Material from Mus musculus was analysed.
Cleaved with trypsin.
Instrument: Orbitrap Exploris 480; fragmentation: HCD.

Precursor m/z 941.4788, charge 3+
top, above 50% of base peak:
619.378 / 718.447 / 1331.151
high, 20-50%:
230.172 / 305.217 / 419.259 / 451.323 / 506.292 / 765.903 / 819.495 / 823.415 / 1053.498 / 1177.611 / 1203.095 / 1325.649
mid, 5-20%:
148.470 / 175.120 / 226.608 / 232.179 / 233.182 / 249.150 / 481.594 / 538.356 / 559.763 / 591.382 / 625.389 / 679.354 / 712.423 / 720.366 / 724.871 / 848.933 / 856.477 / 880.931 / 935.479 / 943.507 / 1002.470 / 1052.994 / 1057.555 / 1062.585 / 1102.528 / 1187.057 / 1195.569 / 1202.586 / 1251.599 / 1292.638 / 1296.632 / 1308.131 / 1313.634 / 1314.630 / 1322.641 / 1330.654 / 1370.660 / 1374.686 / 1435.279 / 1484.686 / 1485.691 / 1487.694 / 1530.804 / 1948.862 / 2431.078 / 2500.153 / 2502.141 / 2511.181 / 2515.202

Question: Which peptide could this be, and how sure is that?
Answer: [+304.2071]-NSLVTGGEDDRMSVNSGSSSSK[+304.2071] (near certain)

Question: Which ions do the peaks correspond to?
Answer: 305.217 [cleaved tag] | 419.259 [b1] | 451.323 [y1] | 506.292 [b2] | 538.356 [y2] | 591.382 [a3] | 619.378 [b3] | 625.389 [y3] | 712.423 [y4] | 718.447 [b4] | 724.871 [b11^2+] | 765.903 [y12^2+] | 819.495 [b5] | 823.415 [y13^2+] | 856.477 [y6] | 880.931 [y14^2+] | 935.479 [prec-H2O^3+] | 943.507 [y7] | 1002.470 [y17^2+] | 1052.994 [y18^2+] | 1053.498 [y18^2+ isotope] | 1057.555 [y8] | 1062.585 [b8] | 1102.528 [y19^2+] | 1177.611 [b9] | 1202.586 [y21^2+] | 1203.095 [y21^2+ isotope] | 1292.638 [b10] | 1374.686 [y11] | 1530.804 [y12]

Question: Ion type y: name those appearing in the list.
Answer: y1, y2, y3, y4, y6, y7, y8, y11, y12, y13, y14, y17, y18, y19 and y21.

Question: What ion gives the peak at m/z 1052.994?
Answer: The ion y18^2+ accounts for m/z 1052.994: the last 18 residues (TGGEDDRMSVNSGSSSSK), charge 2+.